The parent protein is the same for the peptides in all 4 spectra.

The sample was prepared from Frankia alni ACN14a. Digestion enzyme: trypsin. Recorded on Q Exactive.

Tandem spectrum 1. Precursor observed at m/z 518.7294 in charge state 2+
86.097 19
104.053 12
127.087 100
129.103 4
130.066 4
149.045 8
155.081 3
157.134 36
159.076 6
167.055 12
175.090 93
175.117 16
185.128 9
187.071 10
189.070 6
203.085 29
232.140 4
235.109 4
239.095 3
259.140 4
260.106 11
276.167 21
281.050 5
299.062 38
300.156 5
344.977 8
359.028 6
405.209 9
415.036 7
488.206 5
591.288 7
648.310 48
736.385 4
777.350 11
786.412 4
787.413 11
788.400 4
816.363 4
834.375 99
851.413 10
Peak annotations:
y1 +R	175.117
y2 +T	276.167
y3 +E	405.209
y4 +W	591.288
y5 +G	648.310
y6 +E	777.350
y7 +G	834.375
b2 +AM	203.085
b3 +G	260.106
y2-NH3	259.140
y7-H2O	816.363
a2	175.090
int. GE-CO	159.076
int. GE	187.071
int. MG	189.070
Imm-M	104.053
Plausible peptides:
- AMGEGWETR (high, 99%)

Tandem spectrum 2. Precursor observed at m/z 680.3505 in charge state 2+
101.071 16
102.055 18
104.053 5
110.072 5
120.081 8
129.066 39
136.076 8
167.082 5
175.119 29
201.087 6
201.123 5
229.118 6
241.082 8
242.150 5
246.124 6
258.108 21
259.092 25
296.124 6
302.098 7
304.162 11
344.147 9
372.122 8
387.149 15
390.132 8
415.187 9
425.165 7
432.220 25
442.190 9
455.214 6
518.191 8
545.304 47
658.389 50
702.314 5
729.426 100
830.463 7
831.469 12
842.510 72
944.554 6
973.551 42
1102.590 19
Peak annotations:
y1 +R	175.119
y2 +E	304.162
y3 +Q	432.220
y4 +L	545.304
y5 +L	658.389
y6 +A	729.426
y7 +L	842.510
y8 +M	973.551
y9 +E	1102.590
b2 +GA	129.066
b3 +E	258.108
b4 +E	387.149
b5 +M	518.191
b7 +LA	702.314
a2	101.071
int. AE	201.087
int. EE-H2O	241.082
int. LQ	242.150
int. EE	259.092
int. EEM-H2O	372.122
int. EEM	390.132
Imm-E	102.055
Imm-M	104.053
Plausible peptides:
- GAEEMLALLQER (high, 99%)

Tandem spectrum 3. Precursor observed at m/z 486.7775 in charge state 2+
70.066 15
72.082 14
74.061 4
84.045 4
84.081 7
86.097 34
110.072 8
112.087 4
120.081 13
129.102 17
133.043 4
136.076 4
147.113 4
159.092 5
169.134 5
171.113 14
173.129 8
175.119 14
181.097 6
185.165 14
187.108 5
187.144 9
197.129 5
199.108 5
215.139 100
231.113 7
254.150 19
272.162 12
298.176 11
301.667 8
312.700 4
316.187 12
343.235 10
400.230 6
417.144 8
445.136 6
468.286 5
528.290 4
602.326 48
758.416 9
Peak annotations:
y1 +R	175.119
y6	602.326
y6++	301.667
y8 +GV	758.416
b2 +LT	215.139
b3 +G	272.162
b5 +VP	468.286
b2-H2O	197.129
b3-H2O	254.150
a2	187.144
int. PT-CO	171.113
int. PT-H2O	181.097
int. PT	199.108
int. VPT	298.176
Imm-P	70.066
Imm-V	72.082
Imm-T	74.061
Imm-L/I	86.097
Imm-R-NH3	112.087
Plausible peptides:
- LTGVPTATGR (high, 99%)

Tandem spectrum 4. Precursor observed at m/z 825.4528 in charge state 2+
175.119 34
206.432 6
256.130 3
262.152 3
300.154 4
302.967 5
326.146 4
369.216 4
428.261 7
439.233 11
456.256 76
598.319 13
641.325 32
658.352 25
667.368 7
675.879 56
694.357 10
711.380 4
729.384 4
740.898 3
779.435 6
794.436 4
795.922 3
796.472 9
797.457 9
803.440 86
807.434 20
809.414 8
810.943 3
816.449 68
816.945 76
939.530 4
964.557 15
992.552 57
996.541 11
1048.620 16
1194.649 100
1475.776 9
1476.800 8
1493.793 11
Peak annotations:
y1 +R	175.119
y2 +S	262.152
y6	658.352
y7 +A	729.384
y9 +IP	939.530
y10 +G	996.541
y12 +PT	1194.649
y13++ +R	675.879
b3 +IGE	300.154
b4 +R	456.256
b7 +PTG	711.380
b10 +IPA	992.552
b15	1475.776
y6-NH3	641.325
y8-NH3	809.414
y13-NH3++	667.368
b4-NH3	439.233
b7-NH3	694.357
b8-NH3	807.434
a4	428.261
a10	964.557
parent-H2O++	816.449
parent-NH3++	816.945
int. PTG	256.130
int. PTGI	369.216
Plausible peptides:
- IGERPTGIPAPPTTSR (high, 99%)

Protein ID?
Probable allantoicase (alc, Q0RQQ6).

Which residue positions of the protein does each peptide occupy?
AMGEGWETR (231-239), LTGVPTATGR (342-351), IGERPTGIPAPPTTSR (422-437), GAEEMLALLQER (487-498).

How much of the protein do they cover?
47 of 529 residues, which is 9%.